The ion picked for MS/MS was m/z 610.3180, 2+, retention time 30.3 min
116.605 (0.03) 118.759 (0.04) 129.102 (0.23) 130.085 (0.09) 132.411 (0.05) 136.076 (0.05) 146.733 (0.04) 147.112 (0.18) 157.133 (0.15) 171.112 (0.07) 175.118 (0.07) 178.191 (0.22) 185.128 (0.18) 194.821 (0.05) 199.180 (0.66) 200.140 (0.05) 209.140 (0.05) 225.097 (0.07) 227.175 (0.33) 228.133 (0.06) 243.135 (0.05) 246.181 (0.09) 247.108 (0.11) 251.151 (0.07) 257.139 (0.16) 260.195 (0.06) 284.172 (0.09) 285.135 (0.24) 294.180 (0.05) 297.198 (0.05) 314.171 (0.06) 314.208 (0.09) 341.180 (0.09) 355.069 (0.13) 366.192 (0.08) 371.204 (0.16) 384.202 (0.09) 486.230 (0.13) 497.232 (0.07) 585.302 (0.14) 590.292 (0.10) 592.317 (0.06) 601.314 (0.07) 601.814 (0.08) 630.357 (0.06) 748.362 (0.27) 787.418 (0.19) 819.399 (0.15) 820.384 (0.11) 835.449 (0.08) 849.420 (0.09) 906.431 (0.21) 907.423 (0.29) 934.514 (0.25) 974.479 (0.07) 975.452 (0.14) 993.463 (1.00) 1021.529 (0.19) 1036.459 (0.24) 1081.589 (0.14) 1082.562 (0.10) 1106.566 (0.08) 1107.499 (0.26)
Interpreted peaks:
y1 +K	147.112
y2 +H	284.172
y3 +S	371.204
y4 +D	486.230
y5 +V	585.302
y6 +Y	748.362
y7 +A	819.399
y8 +S	906.431
y9 +S	993.463
y9²⁺	497.232
b2 +LL	227.175
b3 +S	314.208
y1-H2O	129.102
y1-NH3	130.085
y9-H2O	975.452
a2	199.180
precursor-H2O²⁺	601.314
internal SH	225.097
Y immonium	136.076
precursor-H2O²⁺ M+1	601.814
Best candidate: LLSSAYVDSHK, 99%
PTMs: none | Chemical formula: C54H86N14O18 | Theoretical neutral mass: 1218.6245 Da | Precursor mass error: -2.5 ppm | Organism: Homo sapiens | Specificity: one end was not made by the enzyme | Order taken from the database: none

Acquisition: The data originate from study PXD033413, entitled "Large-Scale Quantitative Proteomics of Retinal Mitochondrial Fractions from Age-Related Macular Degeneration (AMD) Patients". Sample from Homo sapiens. Sample details: material: retinal pigment epithelium, organelle-enriched fraction; clinical group: no AMD (Minnesota Grading System stage 1). The peptides result from digestion with trypsin. The instrument used was Orbitrap Fusion Lumos.